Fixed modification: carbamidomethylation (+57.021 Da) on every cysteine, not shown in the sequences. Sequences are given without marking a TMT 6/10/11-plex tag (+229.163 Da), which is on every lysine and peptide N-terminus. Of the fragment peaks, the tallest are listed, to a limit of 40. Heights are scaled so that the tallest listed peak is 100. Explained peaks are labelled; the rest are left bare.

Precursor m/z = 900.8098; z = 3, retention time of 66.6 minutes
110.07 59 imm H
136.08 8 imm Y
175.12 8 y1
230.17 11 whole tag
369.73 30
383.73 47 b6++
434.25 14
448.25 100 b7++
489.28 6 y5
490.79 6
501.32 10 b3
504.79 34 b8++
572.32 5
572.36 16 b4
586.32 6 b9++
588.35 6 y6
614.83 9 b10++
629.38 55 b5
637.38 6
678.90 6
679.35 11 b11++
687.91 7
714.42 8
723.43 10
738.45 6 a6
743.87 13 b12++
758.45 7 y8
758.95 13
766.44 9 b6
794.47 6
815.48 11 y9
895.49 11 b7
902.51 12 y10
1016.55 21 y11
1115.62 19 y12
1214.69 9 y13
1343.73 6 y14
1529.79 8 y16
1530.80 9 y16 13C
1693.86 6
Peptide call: SALAGHELYGEEVVNSGGIVTGVGR
Confidence in the match: firm
Other candidates: none in contention
Precursor error: -0.2 ppm
Intensity explained: 82%
Bonds covered: 18 of 24
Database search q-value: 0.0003
Taxon: Drosophila melanogaster
Measured neutral mass: 2699.408 Da
Peptide ends: one end was not made by the enzyme
Order taken from the database: S1-L3, G18-I19, T21-G24

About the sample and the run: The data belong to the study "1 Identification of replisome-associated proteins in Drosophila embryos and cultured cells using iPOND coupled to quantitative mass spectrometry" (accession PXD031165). Sample organism: Drosophila melanogaster. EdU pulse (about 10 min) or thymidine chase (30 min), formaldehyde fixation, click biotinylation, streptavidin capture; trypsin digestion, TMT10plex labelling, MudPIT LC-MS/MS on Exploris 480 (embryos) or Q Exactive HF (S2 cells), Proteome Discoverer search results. The sample: extract: iPOND streptavidin pull-down of EdU-labelled nascent chromatin; multiplexed conditions: EdU pulse and thymidine chase replicates. Protease used: trypsin. The spectra were recorded with HCD fragmentation.